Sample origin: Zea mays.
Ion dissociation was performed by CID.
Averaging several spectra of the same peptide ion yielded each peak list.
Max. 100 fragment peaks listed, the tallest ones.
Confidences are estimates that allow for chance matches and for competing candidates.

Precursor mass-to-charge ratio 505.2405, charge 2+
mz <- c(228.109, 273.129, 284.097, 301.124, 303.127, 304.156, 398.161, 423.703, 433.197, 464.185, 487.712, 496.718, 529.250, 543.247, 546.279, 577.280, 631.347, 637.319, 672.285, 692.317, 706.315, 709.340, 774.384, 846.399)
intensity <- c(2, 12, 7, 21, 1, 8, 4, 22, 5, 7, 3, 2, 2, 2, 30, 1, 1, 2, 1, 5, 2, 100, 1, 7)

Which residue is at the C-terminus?
Arginine, R.

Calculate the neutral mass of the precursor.
The m/z less the proton mass (1.00728), all multiplied by 2, is 1008.466 Da.

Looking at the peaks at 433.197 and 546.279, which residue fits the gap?
The two peaks differ by 113.082; this matches leucine or isoleucine (L/I), residue mass 113.084.

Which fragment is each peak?
y2+: 304.156
y3+: 433.197
y4+: 546.279
y5+: 709.340
y6+: 846.399
y6++: 423.703
b2+: 301.124
b3+: 464.185
b5+: 706.315
y4-NH3+: 529.250
y5-NH3+: 692.317
a2+: 273.129
precursor-NH3++: 496.718
HYLE internal: 543.247

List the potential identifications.
YHYLEER, 0.99

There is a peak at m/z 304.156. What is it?
The signal at m/z 304.156 corresponds to y2+, namely the last 2 residues (ER), charge 1+.

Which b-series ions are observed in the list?
b2, b3 and b5.

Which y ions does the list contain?
y2, y3, y4, y5 and y6.